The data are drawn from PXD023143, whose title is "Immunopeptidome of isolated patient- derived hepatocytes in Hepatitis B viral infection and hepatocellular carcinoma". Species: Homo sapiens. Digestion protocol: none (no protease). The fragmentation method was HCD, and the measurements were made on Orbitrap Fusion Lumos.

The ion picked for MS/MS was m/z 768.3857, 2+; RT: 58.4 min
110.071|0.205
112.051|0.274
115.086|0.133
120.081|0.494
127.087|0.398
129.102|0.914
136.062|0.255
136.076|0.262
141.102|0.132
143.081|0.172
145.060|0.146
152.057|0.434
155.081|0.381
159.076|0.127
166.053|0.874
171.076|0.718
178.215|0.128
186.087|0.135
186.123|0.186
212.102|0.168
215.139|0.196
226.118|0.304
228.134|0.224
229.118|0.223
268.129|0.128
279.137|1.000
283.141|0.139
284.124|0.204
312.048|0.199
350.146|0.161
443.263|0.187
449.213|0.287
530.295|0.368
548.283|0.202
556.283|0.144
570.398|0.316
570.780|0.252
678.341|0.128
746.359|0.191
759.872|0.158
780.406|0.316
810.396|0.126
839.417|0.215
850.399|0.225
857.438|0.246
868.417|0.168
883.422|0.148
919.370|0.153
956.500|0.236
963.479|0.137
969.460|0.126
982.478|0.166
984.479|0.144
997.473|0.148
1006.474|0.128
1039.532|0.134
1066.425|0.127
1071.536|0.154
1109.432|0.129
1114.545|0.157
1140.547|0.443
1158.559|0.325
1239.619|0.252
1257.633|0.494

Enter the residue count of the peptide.
It contains 15 residues.

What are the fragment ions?
166.053 is y1, 279.137 is y2, 1006.474 is y9, 159.076 is b2, 443.263 is b5, 530.295 is b6, 857.438 is b9, 956.500 is b10, 1071.536 is b11, 1158.559 is b12, 1257.633 is b13, 215.139 is y2-64, 839.417 is b9-18, 1140.547 is b12-18, 570.780 is b12-18^2, 1239.619 is b13-18, 759.872 is p-17^2

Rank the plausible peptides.
SAGKVSPETVDSVIM[Oxidation]
Certainty: high, 99%

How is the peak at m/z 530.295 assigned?
Peak m/z 530.295 -> b6: the first 6 residues (SAGKVS), charge 1+.

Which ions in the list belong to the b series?
b2, b5, b6, b9, b10, b11, b12 and b13.